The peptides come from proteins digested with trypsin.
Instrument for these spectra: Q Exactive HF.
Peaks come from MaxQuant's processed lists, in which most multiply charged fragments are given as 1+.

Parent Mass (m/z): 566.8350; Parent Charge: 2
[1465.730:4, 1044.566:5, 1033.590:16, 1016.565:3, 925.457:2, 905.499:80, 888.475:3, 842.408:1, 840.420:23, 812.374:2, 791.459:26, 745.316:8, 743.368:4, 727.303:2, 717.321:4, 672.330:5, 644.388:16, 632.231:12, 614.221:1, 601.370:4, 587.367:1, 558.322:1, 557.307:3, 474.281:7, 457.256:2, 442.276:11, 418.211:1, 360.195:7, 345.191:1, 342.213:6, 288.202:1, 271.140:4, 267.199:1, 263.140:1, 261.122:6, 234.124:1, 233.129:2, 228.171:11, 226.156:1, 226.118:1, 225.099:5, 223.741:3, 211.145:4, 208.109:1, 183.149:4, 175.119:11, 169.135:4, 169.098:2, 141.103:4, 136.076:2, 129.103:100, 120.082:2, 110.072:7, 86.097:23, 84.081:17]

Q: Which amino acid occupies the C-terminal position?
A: Arginine [R].

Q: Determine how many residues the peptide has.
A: 9 residues.

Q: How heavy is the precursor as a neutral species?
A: Multiplying (m/z − 1.00728) by 2 gives a neutral mass of 1131.655 Da.

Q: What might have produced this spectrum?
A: VKNFGIWIR
How sure: almost certain

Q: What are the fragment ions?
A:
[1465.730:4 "unknown", 1044.566:5 "unknown", 1033.590:16 "y8", 1016.565:3 "y8-NH3", 925.457:2 "unknown", 905.499:80 "y7", 888.475:3 "y7-NH3", 842.408:1 "unknown", 840.420:23 "unknown", 812.374:2 "unknown", 791.459:26 "y6", 745.316:8 "unknown", 743.368:4 "unknown", 727.303:2 "unknown", 717.321:4 "unknown", 672.330:5 "unknown", 644.388:16 "y5", 632.231:12 "unknown", 614.221:1 "unknown", 601.370:4 "unknown", 587.367:1 "y4", 558.322:1 "prec-NH3++", 557.307:3 "unknown", 474.281:7 "y3", 457.256:2 "y3-NH3", 442.276:11 "unknown", 418.211:1 "unknown", 360.195:7 "unknown", 345.191:1 "unknown", 342.213:6 "b3", 288.202:1 "y2", 271.140:4 "unknown", 267.199:1 "unknown", 263.140:1 "unknown", 261.122:6 "unknown", 234.124:1 "unknown", 233.129:2 "unknown", 228.171:11 "b2", 226.156:1 "unknown", 226.118:1 "unknown", 225.099:5 "unknown", 223.741:3 "unknown", 211.145:4 "b2-NH3", 208.109:1 "unknown", 183.149:4 "unknown", 175.119:11 "y1", 169.135:4 "unknown", 169.098:2 "unknown", 141.103:4 "unknown", 136.076:2 "unknown", 129.103:100 "unknown", 120.082:2 "immonium F", 110.072:7 "unknown", 86.097:23 "immonium L/I", 84.081:17 "immonium K-NH3"]

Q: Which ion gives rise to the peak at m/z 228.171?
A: The ion b2 accounts for m/z 228.171: the first 2 residues (VK), charge 1+.